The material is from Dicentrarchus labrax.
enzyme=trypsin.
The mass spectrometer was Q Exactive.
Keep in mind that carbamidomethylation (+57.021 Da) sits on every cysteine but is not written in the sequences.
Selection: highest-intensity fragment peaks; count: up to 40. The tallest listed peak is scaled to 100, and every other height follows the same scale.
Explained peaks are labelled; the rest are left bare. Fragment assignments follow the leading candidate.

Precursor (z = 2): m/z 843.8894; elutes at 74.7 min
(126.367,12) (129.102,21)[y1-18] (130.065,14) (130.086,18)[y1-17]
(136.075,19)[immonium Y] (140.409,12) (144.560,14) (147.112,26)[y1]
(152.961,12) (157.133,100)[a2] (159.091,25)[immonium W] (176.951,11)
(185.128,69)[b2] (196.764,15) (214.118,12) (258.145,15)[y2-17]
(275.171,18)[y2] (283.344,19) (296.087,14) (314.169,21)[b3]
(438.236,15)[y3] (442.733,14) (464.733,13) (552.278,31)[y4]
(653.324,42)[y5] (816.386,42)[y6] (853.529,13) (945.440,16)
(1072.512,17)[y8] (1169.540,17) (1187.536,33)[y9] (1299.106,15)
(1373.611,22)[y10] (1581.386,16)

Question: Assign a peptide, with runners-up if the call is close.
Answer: ALEWDQQYTNYQK
Posterior probability: 99%
Other possibilities: -

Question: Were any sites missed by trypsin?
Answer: There are none.

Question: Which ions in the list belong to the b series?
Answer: b2 and b3.

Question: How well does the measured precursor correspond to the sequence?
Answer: Theory gives m/z 843.8916; the error is then -2.5 ppm.